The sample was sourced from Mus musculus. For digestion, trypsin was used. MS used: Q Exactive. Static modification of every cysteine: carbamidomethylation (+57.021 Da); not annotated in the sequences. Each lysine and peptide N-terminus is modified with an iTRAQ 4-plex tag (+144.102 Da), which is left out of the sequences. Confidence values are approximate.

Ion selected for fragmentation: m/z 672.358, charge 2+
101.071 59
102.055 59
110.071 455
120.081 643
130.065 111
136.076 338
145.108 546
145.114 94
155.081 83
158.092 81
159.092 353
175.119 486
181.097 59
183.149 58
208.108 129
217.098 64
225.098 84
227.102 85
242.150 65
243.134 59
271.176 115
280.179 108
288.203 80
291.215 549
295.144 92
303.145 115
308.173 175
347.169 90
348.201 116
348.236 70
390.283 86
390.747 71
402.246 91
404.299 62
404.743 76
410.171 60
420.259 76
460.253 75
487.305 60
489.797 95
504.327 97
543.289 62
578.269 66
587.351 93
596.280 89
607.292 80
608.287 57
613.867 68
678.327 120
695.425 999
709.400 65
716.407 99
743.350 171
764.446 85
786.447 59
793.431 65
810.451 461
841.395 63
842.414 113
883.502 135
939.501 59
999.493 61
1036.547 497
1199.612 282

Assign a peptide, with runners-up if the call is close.
YPEN[Deamidated]FFLLR [confident]

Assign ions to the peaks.
102.055 is imm(E); 120.081 is imm(F); 136.076 is imm(Y); 145.108 is cleaved tag; 158.092 is y1-NH3; 175.119 is y1; 227.102 is int PE; 271.176 is y2-NH3; 280.179 is a1; 288.203 is y2; 295.144 is int FF; 308.173 is b1; 410.171 is int N[Deamidated]FF; 695.425 is y5; 793.431 is y6-NH3; 810.451 is y6; 939.501 is y7; 1036.547 is y8

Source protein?
Serine/threonine-protein phosphatase PP1-alpha catalytic subunit (Ppp1ca, P62137), residues 114 to 122 (other genes whose proteins hold it: 2).

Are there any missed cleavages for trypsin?
Count: 0.

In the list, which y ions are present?
y1, y2, y5, y6, y7 and y8.

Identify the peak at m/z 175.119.
mz=175.119; ion=y1; description=the last residue (R), charge 1+